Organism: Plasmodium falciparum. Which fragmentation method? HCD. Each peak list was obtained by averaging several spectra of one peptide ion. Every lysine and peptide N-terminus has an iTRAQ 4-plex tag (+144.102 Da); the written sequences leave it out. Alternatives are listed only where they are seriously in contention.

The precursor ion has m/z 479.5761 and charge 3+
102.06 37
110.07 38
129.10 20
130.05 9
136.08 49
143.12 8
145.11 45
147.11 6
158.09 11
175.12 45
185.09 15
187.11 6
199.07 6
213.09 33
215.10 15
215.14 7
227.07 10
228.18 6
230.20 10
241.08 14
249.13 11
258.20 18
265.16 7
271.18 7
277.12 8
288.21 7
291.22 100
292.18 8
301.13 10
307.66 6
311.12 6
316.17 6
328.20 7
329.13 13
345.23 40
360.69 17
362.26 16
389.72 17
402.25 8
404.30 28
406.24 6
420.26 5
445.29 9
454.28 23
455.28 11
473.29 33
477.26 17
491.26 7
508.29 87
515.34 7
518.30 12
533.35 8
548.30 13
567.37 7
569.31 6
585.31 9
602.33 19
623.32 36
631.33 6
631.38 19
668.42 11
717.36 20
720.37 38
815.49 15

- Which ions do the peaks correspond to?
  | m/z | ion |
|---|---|
| 175.12 | y1 +R |
| 288.21 | y2 +I |
| 508.29 | y4 +YG |
| 623.32 | y5 +D |
| 720.37 | y6 +P |
| 360.69 | y6(2+) |
| 258.20 | b1 +L |
| 345.23 | b2 +S |
| 473.29 | b3 +Q |
| 602.33 | b4 +E |
| 717.36 | b5 +D |
| 158.09 | y1-NH3 |
| 271.18 | y2-NH3 |
| 328.20 | y3-NH3 |
| 491.26 | y4-NH3 |
| 455.28 | b3-H2O |
| 585.31 | b4-NH3 |
| 230.20 | a1 |
| 445.29 | a3 |
| 185.09 | int. DP-CO |
| 213.09 | int. DP |
| 102.06 | imm E |
| 136.08 | imm Y |
| 145.11 | tag ion |

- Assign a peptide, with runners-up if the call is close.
  LSQEDPDYGIR - secure, 99%

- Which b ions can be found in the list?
  b1, b2, b3, b4 and b5.

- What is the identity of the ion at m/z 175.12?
  You are looking at y1 at m/z 175.12, which corresponds to the last residue (R), charge 1+.

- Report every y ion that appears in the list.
  y1, y2, y4, y5 and y6.